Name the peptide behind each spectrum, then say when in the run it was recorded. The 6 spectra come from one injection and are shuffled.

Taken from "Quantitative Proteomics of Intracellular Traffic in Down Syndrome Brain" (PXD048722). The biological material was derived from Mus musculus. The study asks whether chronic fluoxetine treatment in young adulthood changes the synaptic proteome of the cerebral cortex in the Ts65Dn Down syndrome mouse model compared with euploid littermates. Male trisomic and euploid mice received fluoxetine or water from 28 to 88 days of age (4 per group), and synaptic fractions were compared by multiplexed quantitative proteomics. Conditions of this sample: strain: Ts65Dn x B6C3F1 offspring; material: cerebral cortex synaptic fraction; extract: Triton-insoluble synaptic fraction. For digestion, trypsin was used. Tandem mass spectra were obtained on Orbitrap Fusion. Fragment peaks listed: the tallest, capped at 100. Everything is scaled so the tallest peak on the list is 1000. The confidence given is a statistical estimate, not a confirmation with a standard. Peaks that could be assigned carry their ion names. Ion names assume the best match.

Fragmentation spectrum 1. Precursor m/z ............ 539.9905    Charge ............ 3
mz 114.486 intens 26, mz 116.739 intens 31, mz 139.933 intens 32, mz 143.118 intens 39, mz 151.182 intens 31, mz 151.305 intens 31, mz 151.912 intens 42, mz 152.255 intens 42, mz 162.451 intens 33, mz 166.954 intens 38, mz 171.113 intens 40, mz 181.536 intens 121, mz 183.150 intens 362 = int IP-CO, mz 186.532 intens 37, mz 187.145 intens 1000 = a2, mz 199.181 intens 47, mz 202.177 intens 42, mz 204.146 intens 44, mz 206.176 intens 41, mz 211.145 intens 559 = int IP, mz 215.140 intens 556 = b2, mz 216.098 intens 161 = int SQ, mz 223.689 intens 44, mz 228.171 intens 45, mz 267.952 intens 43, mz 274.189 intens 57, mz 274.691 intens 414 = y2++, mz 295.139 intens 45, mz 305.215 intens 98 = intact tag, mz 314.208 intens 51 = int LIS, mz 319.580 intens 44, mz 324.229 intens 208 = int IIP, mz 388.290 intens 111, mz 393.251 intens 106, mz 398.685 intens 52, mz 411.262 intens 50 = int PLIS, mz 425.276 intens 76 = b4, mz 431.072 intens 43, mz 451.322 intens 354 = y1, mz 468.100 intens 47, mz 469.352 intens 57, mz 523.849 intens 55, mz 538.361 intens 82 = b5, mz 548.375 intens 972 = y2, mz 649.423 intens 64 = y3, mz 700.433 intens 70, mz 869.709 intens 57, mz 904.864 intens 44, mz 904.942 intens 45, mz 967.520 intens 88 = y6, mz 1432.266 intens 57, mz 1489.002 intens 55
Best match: TIIPLISQCTPK[+304.2071]
ID confidence: confident
RT: 163.8 min

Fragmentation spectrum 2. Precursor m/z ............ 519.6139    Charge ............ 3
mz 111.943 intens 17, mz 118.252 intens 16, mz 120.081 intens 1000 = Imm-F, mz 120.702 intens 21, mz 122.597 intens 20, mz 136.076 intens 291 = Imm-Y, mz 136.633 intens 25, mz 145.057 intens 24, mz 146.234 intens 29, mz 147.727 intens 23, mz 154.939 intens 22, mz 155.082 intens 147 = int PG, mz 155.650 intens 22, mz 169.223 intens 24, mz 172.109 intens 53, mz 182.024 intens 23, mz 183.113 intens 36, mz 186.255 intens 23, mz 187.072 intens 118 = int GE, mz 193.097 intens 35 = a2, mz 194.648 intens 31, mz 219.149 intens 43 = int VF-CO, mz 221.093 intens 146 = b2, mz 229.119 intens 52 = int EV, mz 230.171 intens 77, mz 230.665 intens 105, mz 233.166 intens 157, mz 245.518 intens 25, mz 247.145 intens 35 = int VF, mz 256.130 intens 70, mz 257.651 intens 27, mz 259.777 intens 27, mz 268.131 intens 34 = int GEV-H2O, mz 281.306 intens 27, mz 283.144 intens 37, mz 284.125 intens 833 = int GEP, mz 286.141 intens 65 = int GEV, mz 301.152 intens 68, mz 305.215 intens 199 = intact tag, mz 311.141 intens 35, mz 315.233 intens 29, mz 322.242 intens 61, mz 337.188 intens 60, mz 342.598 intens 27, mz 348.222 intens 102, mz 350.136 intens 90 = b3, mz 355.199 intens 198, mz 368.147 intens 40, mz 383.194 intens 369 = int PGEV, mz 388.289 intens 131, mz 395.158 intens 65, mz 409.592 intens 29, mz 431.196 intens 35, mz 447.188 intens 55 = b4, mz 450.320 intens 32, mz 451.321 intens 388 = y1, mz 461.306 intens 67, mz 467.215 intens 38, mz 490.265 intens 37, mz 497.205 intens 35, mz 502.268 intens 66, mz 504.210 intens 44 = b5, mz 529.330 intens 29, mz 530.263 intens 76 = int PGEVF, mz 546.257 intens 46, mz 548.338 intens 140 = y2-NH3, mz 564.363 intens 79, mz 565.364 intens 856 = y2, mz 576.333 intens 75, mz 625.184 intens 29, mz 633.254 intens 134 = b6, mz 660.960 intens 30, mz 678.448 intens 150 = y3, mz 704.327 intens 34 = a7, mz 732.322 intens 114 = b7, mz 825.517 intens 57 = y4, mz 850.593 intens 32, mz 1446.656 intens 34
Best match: YGEPGEVFINK[+304.2071]
ID confidence: confident
RT: 115.3 min

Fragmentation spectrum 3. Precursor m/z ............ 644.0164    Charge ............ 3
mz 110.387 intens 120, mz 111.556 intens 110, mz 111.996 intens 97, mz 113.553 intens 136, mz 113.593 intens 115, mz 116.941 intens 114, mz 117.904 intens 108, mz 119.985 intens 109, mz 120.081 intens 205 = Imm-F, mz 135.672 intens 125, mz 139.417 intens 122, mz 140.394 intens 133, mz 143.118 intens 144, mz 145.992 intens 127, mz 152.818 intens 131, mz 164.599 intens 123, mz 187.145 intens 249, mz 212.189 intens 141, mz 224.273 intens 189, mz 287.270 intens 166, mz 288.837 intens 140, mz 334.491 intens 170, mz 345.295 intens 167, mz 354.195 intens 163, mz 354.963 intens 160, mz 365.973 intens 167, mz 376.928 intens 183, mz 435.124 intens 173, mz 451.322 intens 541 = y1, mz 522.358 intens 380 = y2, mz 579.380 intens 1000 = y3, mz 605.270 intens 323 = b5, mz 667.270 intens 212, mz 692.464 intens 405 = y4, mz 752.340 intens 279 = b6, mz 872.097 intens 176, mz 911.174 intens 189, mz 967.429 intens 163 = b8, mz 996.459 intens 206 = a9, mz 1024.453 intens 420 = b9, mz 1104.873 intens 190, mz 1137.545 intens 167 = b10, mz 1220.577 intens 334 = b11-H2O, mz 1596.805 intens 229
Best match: DREGFFTNGLTLGAK[+304.2071]
ID confidence: confident
RT: 145.0 min

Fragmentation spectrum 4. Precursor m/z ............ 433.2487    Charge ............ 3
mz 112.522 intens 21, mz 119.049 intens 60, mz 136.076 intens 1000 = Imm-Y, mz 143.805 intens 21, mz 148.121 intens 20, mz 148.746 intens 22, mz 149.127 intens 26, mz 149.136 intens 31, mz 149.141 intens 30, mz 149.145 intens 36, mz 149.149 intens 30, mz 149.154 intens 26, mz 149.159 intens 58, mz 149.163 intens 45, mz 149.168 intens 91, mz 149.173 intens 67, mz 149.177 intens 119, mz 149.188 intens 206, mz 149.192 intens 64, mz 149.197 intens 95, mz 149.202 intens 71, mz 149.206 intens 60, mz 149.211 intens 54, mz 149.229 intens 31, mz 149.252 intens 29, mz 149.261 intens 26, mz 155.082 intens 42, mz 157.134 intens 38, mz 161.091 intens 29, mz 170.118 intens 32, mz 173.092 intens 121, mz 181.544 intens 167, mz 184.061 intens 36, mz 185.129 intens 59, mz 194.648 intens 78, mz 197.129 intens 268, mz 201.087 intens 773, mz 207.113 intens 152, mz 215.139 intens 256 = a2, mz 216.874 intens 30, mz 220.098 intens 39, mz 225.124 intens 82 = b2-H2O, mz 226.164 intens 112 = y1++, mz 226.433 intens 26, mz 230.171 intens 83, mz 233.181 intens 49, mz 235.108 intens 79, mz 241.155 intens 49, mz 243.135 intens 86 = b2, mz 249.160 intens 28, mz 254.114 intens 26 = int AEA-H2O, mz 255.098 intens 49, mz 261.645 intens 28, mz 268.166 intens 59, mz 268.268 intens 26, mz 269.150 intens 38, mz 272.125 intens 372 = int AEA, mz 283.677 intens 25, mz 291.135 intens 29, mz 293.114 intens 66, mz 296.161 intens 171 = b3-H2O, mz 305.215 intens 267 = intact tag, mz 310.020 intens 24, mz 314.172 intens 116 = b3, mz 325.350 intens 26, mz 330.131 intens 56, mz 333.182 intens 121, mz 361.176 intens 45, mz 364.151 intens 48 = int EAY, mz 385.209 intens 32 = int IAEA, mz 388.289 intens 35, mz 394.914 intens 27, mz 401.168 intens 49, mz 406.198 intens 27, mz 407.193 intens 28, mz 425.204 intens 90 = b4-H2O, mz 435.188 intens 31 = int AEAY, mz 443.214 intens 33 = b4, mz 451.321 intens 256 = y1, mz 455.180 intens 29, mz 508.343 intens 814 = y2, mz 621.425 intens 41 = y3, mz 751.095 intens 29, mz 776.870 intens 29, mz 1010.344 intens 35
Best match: EIAEAYLGK[+304.2071]
ID confidence: confident
RT: 98.2 min

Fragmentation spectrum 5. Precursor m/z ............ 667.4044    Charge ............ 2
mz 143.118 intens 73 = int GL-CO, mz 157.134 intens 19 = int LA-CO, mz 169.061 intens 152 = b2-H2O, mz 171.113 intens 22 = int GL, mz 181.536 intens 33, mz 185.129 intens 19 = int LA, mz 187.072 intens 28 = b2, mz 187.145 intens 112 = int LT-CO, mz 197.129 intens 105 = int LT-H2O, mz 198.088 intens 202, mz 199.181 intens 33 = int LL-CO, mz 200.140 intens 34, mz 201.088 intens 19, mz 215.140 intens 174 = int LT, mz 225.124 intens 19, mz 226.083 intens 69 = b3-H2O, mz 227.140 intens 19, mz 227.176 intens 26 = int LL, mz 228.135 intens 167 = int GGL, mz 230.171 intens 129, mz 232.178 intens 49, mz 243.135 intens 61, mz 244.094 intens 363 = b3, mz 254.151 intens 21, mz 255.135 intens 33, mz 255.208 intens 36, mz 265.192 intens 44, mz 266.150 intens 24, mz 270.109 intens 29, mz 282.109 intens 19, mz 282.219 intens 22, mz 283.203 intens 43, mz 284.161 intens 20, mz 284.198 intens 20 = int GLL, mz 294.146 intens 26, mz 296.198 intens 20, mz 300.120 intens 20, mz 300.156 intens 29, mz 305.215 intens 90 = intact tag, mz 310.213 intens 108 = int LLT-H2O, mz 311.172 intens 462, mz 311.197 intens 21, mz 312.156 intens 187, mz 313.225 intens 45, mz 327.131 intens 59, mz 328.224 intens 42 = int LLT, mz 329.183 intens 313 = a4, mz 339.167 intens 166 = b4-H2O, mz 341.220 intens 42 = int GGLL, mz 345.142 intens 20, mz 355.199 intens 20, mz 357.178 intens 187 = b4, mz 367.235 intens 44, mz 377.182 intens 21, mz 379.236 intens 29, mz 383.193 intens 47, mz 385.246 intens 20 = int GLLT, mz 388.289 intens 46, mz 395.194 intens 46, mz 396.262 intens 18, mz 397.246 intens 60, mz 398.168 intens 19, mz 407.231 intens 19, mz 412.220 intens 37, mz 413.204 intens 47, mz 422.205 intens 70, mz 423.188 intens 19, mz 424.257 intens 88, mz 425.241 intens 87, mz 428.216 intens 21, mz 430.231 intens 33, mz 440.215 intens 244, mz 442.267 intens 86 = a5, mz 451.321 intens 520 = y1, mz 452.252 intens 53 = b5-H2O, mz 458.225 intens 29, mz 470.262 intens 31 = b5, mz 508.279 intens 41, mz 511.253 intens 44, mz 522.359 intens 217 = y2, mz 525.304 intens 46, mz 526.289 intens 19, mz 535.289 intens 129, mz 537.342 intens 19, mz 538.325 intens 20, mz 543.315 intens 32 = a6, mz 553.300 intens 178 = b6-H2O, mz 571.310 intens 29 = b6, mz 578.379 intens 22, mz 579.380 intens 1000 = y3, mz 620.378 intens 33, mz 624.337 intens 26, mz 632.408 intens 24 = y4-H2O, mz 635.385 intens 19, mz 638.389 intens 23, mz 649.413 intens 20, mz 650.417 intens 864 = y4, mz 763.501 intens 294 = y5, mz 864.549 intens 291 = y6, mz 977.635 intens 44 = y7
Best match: EGGLLTLAGAK[+304.2071]
ID confidence: confident
RT: 132.4 min

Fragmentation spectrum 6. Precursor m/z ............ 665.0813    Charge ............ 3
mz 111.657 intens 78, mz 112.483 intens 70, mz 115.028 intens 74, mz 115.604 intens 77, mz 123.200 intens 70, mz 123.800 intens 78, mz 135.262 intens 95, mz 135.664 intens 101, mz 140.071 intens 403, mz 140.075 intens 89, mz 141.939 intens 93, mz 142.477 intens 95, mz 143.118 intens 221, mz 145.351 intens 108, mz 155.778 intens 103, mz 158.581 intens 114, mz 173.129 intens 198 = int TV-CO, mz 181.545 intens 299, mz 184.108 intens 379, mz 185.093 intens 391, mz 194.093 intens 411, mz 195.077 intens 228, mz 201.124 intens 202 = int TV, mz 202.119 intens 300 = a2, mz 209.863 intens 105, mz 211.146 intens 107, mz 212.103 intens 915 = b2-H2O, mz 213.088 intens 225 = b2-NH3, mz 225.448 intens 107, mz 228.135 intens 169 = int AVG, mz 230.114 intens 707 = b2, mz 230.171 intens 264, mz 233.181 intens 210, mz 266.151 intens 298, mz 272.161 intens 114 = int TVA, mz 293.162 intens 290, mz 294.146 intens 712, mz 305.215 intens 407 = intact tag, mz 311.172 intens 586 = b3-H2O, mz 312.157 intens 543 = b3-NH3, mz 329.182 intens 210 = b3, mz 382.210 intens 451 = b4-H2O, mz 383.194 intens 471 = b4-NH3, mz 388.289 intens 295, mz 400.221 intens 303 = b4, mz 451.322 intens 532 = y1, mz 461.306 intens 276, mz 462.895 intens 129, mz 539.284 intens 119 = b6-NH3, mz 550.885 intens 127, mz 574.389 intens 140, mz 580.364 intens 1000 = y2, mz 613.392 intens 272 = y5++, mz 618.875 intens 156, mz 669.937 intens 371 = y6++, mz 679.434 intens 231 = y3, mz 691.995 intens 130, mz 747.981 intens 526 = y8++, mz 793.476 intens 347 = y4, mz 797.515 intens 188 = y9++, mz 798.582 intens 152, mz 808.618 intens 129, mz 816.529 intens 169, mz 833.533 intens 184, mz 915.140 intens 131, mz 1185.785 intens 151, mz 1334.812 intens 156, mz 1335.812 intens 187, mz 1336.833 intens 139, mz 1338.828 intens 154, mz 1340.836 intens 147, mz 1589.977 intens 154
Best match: QTVAVGVIK[+304.2071]NVEK[+304.2071]
ID confidence: confident
RT: 110.8 min